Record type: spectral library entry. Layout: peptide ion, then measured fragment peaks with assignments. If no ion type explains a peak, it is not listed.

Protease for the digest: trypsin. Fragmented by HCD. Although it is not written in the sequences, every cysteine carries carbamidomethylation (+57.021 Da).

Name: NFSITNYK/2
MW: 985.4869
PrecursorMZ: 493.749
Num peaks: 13
147.112 27 y1
234.123 100 a2
245.092 20 b2-NH3
262.118 16 b2
310.177 30 y2
331.140 9 b3-H2O
407.193 10 y3-NH3
424.217 27 y3
508.244 5 y4-NH3
525.265 59 y4
638.347 28 y5
707.365 4 y6-H2O
725.380 71 y6
Reliability: confident, 99%

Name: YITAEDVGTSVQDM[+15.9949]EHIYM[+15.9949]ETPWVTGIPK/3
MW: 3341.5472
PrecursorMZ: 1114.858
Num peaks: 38
145.097 12 internal TA-CO
147.112 6 y1
173.092 23 internal TA
201.087 6 internal AE
226.155 12 y2-H2O
244.166 100 y2
245.077 10 internal ED
249.160 94 a2
256.145 16 internal PW-CO
277.155 45 b2
284.140 11 internal PW
302.135 18 internal TAE
360.193 19 b3-H2O
378.204 27 b3
383.208 7 internal PWV
414.273 16 y4
417.162 34 internal TAED
431.230 14 b4-H2O
515.320 23 y5
541.277 12 internal PWVTG
614.386 5 y6
654.365 7 internal PWVTGI
693.310 13 b6
792.376 13 b7
897.519 30 y8
998.566 5 y9
1039.982 5 y17++
1244.100 16 y22-CH4SO++
1247.591 5 y21++
1274.641 5 y11
1276.096 18 y22++
1276.608 48 y22++ M+1
1325.633 6 y23++
1383.146 6 y24++
1383.648 13 y24++ M+1
1437.702 17 y12
1525.207 5 y27-NH3++
1550.781 10 y13
Reliability: confident, 99%

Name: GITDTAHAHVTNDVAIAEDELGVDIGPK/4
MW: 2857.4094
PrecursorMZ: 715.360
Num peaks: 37
143.117 10 a2
147.112 4 y1
171.112 5 b2
185.128 4 internal AI
201.087 11 internal AE
201.123 3 internal VT
217.082 3 internal TD
227.065 9 internal ED-H2O
244.165 16 y2
245.076 18 internal ED
272.126 3 internal GVD
301.187 40 y3
316.114 11 internal AED
414.272 26 y4
529.298 17 y5
559.268 3 b6
628.365 13 y6
658.311 4 b13-H2O++
667.306 53 b13++
685.388 100 y7
708.344 4 b14-NH3++
743.356 4 b15-H2O++
743.854 5 b15-NH3++
752.361 80 b15++
767.371 4 b8
798.473 29 y8
808.905 14 b16++
809.408 15 b16++ M+1
844.426 11 b17++
904.426 10 b9
927.522 4 y9
966.458 5 b19++
1003.491 10 b10
1042.544 15 y10
1171.576 9 y11
1225.573 3 y12-NH3
1503.739 4 b15
Reliability: confident, 99%